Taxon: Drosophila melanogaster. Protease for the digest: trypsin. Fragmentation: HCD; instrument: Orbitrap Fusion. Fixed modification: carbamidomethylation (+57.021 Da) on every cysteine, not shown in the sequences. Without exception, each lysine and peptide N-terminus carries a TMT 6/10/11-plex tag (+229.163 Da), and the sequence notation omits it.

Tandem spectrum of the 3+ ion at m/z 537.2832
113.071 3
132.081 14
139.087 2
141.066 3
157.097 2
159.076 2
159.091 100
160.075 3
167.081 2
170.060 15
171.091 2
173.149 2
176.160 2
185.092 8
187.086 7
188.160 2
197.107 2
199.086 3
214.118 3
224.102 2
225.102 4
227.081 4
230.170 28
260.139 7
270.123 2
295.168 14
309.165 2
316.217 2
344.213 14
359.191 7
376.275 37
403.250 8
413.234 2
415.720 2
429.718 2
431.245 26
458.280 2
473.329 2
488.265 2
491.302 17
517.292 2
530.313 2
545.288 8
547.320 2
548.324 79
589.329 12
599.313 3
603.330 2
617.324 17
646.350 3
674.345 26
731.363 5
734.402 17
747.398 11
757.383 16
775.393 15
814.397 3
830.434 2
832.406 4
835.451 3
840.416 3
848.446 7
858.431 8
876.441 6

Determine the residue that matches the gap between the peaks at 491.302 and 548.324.
A difference of 57.022 is observed; it matches glycine (G), residue mass 57.021.

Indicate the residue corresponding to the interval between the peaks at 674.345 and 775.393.
The interval measures 101.048 and matches threonine (T), residue mass 101.048.

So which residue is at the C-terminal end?
The residue is lysine (K).

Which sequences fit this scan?
NSWGTTWGDK (very high)

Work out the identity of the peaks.
- 141.066: GT-H2O internal
- 159.076: GT internal
- 159.091: Imm-W
- 230.170: whole tag
- 316.217: a1
- 344.213: b1
- 359.191: y4-NH3(2+)
- 376.275: y1
- 403.250: a2
- 413.234: b2-H2O
- 431.245: b2
- 491.302: y2
- 530.313: y3-H2O
- 548.324: y3
- 589.329: a3
- 599.313: b3-H2O
- 617.324: b3
- 646.350: a4
- 674.345: b4
- 734.402: y4
- 747.398: a5
- 757.383: b5-H2O
- 775.393: b5
- 835.451: y5
- 848.446: a6
- 858.431: b6-H2O
- 876.441: b6